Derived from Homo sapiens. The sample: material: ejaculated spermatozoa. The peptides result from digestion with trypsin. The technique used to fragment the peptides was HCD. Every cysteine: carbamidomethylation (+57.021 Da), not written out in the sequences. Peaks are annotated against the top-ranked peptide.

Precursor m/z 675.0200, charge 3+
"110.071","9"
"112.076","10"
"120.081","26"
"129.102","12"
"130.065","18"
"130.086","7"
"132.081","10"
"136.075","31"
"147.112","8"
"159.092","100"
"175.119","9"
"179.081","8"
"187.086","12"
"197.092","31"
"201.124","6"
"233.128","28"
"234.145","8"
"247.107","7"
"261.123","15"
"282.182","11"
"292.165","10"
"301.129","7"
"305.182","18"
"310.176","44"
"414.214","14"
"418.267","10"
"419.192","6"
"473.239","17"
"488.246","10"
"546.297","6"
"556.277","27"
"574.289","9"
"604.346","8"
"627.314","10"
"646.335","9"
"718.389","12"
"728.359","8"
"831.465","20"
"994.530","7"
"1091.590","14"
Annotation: 147.112 -> y1 +K, 234.145 -> y2 +S, 305.182 -> y3 +A, 418.267 -> y4 +I, 604.346 -> y5 +W, 718.389 -> y6 +N, 831.465 -> y7 +L, 994.530 -> y8 +Y, 1091.590 -> y9 +P, 546.297 -> y9++, 197.092 -> b2 +(+42.01)-PG, 310.176 -> b3 +I, 473.239 -> b4 +Y, 574.289 -> b5 +T, 129.102 -> y1-H2O, 130.086 -> y1-NH3, 201.124 -> y4-NH3++, 179.081 -> b2-H2O, 292.165 -> b3-H2O, 556.277 -> b5-H2O, 627.314 -> b6-H2O, 728.359 -> b7-H2O, 112.076 -> a1, 282.182 -> a3, 233.128 -> int. PY-CO, 261.123 -> int. PY, 301.129 -> int. NW, 414.214 -> int. LNW, 136.075 -> imm. Y, 159.092 -> imm. W
Proposed peptide: (+42.01)-PGIYTATWPYLNWIASK (90%)
Modified residues: acetylation on the N-terminus
Error: +6.5 ppm
Share of listed intensity explained: 82%
Backbone bonds with an ion: 13 of 16
Source protein: Acrosin (ACR, P10323)
Residues: 272-288
Species: Homo sapiens
Observed mass: 2022.038 Da